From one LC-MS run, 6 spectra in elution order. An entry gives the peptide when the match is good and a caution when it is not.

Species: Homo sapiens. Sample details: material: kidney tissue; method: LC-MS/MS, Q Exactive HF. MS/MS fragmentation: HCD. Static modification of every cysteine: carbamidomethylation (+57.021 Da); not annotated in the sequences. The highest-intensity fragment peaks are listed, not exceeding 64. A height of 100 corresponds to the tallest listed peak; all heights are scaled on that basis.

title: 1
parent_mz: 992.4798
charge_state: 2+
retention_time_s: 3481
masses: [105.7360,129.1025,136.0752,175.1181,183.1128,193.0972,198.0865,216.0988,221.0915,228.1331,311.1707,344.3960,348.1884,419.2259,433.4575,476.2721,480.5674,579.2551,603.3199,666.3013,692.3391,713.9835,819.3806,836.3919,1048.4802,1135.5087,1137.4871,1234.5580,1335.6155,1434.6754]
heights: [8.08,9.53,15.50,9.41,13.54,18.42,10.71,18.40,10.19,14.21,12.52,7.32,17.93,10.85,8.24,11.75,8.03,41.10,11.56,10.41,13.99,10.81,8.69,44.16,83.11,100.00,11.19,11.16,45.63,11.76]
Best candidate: GYLNTVTVSPDGSLCASGGK with an M+1 precursor (prob. 90%)
Theoretical neutral mass: 1981.9415 Da
Species: Homo sapiens
Precursor neutral mass: 1982.945 Da (M+1 peak)
Fragment matches:
129.1025  y1-H2O+
136.0752  imm. Y
193.0972  a2+
198.0865  internal-NT-H2O
216.0988  internal-NT
221.0915  b2+
228.1331  internal-LN
348.1884  y4+
419.2259  y5+
579.2551  y6+
692.3391  y7+
819.3806  y9-NH3+
836.3919  y9+
1048.4802  y11+
1135.5087  y12+
1234.5580  y13+
1335.6155  y14+
1434.6754  y15+

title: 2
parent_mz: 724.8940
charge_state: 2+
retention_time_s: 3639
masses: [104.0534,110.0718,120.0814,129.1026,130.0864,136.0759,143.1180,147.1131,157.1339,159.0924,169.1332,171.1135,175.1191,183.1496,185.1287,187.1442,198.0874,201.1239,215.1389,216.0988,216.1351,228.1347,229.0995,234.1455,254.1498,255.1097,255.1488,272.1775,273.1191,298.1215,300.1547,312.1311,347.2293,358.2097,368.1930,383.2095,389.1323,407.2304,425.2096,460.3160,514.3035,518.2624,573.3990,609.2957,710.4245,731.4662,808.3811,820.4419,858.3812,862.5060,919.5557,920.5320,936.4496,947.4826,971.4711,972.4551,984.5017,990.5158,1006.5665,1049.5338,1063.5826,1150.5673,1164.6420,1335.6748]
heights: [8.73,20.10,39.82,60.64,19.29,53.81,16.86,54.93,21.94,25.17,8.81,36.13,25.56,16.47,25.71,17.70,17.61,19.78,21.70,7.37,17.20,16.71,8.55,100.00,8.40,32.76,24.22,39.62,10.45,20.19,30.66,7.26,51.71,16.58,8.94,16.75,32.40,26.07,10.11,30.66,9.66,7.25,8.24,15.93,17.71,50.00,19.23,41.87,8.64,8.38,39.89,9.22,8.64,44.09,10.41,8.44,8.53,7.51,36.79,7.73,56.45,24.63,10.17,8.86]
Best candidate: LGGGTGSGMGTLLLSK (prob. 50%); alternatively LGGGTGSGMGTLLISK (prob. 50%)
Precursor neutral mass: 1447.773 Da
Fragment matches, taking the likeliest candidate:
104.0534  imm. M
129.1026  y1-H2O+
130.0864  y1-NH3+
143.1180  a2+
147.1131  y1+
171.1135  b2+
198.0874  internal-GGT-H2O
216.0988  internal-GGT
216.1351  y2-H2O+
228.1347  b3+
234.1455  y2+
273.1191  internal-GGGT
347.2293  y3+
368.1930  b5-H2O+
425.2096  b6-H2O+
460.3160  y4+
573.3990  y5+
731.4662  y7+
858.3812  b11-H2O+
862.5060  y8+
971.4711  b12-H2O+
1006.5665  y10+
1063.5826  y11+
1164.6420  y12+

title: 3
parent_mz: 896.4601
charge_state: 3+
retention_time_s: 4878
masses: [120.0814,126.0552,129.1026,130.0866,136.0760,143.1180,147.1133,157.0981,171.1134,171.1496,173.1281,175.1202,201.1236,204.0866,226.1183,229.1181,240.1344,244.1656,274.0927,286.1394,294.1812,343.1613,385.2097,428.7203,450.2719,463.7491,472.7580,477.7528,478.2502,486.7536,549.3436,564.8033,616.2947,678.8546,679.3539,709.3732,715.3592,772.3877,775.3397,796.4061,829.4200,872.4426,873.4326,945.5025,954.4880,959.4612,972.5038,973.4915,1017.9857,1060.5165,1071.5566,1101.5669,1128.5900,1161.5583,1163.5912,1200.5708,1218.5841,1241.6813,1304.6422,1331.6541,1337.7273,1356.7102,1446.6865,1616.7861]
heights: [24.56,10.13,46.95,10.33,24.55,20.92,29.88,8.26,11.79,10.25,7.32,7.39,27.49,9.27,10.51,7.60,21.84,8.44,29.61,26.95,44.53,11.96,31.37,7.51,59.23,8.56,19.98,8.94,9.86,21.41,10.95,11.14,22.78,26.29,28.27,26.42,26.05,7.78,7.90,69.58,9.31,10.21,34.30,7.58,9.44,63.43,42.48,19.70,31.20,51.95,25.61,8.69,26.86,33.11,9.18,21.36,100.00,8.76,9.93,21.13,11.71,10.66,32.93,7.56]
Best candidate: DKKEDVGTVVGIDLGTTYSCVGVFK (prob. 99%)
Theoretical neutral mass: 2686.3524 Da
Species: Homo sapiens
Precursor neutral mass: 2686.358 Da
Fragment matches:
120.0814  imm. F
129.1026  y1-H2O+
130.0866  y1-NH3+
136.0760  imm. Y
143.1180  internal-GI-CO
147.1133  y1+
157.0981  internal-VG
171.1134  internal-GI
173.1281  internal-TV-CO
201.1236  internal-TV
226.1183  b2-H2O+
229.1181  internal-ID
286.1394  internal-GID
294.1812  y2+
385.2097  internal-VGID
450.2719  y4+
477.7528  b9-H2O++
478.2502  b9-H2O++ M+1
486.7536  b9++
549.3436  y5+
564.8033  b11++
616.2947  b5+
678.8546  b13++
679.3539  b13++ M+1
709.3732  y6+
715.3592  b6+
772.3877  b7+
796.4061  y7+
873.4326  b8+
954.4880  b9-H2O+
959.4612  y8+
972.5038  b9+
1060.5165  y9+
1071.5566  b10+
1128.5900  b11+
1161.5583  y10+
1200.5708  y11-H2O+
1218.5841  y11+
1241.6813  b12+
1331.6541  y12+
1356.7102  b13+
1446.6865  y13+
1616.7861  y15+

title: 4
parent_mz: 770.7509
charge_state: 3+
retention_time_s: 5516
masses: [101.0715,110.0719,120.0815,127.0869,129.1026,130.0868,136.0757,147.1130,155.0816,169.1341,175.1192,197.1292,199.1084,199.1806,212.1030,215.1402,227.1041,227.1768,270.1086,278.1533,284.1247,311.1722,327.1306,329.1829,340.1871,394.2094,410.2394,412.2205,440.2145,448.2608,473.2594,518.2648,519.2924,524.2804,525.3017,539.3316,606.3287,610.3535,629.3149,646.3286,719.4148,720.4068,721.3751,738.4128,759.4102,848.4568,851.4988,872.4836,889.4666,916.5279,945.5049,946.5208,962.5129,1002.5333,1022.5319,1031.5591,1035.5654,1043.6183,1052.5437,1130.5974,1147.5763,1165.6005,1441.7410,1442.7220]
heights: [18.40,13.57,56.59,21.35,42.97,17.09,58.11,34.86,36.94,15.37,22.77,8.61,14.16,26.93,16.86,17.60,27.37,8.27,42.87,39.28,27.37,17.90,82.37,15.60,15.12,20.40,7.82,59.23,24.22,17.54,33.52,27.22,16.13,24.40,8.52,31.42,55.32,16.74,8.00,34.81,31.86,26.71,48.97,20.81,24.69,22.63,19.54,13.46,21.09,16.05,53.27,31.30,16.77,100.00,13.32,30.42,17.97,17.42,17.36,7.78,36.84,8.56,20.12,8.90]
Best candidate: GGVQTVTLIPGDGIGPEISAAVMK (prob. 90%)
Theoretical neutral mass: 2309.2301 Da
Species: Homo sapiens
Precursor neutral mass: 2309.231 Da
Fragment matches:
101.0715  imm. Q
129.1026  y1-H2O+
130.0868  y1-NH3+
147.1130  y1+
270.1086  internal-PGD
278.1533  y2+
284.1247  internal-GPE
311.1722  internal-VQT-H2O
327.1306  internal-PGDG
329.1829  internal-VQT
340.1871  internal-PEI
440.2145  internal-PGDGI
448.2608  y4+
473.2594  y9++
519.2924  y5+
524.2804  b6-H2O+
606.3287  y6+
719.4148  y7+
721.3751  y15++
738.4128  b8-H2O+
848.4568  y8+
851.4988  b9-H2O+
945.5049  y9+
1002.5333  y10+
1441.7410  y15+

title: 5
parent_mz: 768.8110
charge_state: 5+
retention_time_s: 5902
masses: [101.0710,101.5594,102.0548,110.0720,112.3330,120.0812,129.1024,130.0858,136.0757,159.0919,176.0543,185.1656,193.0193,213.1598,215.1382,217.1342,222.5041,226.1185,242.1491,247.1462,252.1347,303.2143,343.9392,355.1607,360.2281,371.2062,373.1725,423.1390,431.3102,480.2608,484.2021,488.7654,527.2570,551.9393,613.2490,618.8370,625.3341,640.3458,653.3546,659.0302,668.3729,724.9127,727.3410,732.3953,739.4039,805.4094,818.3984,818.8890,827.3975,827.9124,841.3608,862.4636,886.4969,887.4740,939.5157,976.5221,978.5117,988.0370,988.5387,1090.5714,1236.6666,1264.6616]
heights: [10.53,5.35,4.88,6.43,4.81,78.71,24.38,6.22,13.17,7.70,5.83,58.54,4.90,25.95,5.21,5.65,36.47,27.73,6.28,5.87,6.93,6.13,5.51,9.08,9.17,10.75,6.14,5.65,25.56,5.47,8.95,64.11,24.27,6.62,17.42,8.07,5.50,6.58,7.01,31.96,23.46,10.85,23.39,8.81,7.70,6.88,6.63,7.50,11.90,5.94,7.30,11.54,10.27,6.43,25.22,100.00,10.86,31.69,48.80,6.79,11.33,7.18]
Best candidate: LVPQEEELDDQKIQVTPPGFQLVFLPFADDKRK (prob. 90%)
Theoretical neutral mass: 3839.0145 Da
Species: Homo sapiens
Precursor neutral mass: 3839.019 Da
Fragment matches:
101.0710  imm. Q
102.0548  imm. E
120.0812  imm. F
129.1024  y1-H2O+
130.0858  y1-NH3+
185.1656  a2+
213.1598  b2+
226.1185  internal-PQ
242.1491  internal-IQ
252.1347  internal-PPG
303.2143  y2+
355.1607  internal-PQE
360.2281  internal-LVF
431.3102  y3+
484.2021  internal-PQEE
488.7654  y8++
527.2570  internal-PPGFQ
613.2490  internal-PQEEE
618.8370  y10++
640.3458  internal-PPGFQL
659.0302  y17+++
668.3729  y11++
724.9127  y12++
732.3953  y6+
862.4636  y14++
939.5157  y16++
976.5221  y8+
988.0370  y17++
988.5387  y17++ M+1
1236.6666  y10+

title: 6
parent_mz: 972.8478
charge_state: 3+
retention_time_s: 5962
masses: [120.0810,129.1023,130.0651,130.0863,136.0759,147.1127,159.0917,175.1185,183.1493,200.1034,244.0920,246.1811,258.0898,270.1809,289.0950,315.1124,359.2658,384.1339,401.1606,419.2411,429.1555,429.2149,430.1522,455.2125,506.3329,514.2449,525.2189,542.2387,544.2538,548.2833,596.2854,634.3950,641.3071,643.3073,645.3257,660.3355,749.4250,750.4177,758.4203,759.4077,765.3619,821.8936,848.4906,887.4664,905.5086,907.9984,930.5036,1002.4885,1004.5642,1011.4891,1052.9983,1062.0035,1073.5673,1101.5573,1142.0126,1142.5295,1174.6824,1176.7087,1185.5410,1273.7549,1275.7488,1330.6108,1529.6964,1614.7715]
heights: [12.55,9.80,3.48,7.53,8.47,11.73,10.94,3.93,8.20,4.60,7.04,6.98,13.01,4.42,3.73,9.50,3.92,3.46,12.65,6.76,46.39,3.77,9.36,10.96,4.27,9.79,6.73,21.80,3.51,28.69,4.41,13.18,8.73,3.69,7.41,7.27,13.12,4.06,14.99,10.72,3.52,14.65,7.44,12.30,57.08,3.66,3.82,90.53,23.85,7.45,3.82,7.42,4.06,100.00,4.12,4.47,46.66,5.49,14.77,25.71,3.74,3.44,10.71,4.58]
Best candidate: RYVEPIEDVPCGNIVGLVGVDQFLVK with an M+1 precursor (prob. 90%)
Theoretical neutral mass: 2914.5263 Da
Species: Homo sapiens
Precursor neutral mass: 2915.522 Da (M+1 peak)
Fragment matches:
120.0810  imm. F
129.1023  y1-H2O+
130.0863  y1-NH3+
136.0759  imm. Y
147.1127  y1+
244.0920  internal-DQ
246.1811  y2+
258.0898  internal-PC
270.1809  internal-IVG
315.1124  internal-PCG
359.2658  y3+
419.2411  b3+
429.1555  internal-PCGN
455.2125  internal-PIED
506.3329  y4+
542.2387  internal-PCGNI
548.2833  b4+
634.3950  y5+
641.3071  internal-PCGNIV
749.4250  y6+
758.4203  b6+
765.3619  b13++
821.8936  b14++
848.4906  y7+
887.4664  b7+
905.5086  y8+
907.9984  y17++
1002.4885  b8+
1004.5642  y9+
1073.5673  a9+
1101.5573  b9+
1174.6824  y11+
1273.7549  y12+
1529.6964  b13+